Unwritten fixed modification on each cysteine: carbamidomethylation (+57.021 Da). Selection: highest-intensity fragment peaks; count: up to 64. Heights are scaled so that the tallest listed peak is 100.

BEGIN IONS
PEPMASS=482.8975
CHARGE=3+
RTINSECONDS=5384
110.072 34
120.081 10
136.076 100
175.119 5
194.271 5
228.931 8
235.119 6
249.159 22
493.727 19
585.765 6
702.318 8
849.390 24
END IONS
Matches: {"YLSPHFNYYSR": 0.99}
Mods: none
Chemical formula: C69H91N17O18
Mass error: -1.5 ppm
Bond coverage: 5 of 10
Taxon: Caenorhabditis elegans
Measured neutral mass: 1445.671 Da
Peaks accounted for: 136.076 immonium Y | 110.072 immonium H | 849.390 y6 | 249.159 a2 | 493.727 y7^2+ | 120.081 immonium F | 702.318 y5 | 235.119 internal-PH | 585.765 y9^2+ | 175.119 y1

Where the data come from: Organism of origin: Caenorhabditis elegans. Recorded for this sample: material: whole animals, neuronal proteins labelled by TurboID; genotype: pkc-1(nj3) loss of function; pan-neuronal TurboID; time: young adult; extract: streptavidin-enriched proteins, total peptides. The proteins had been digested by trypsin. Peptides were fragmented with HCD and the spectra were recorded on Q Exactive HF.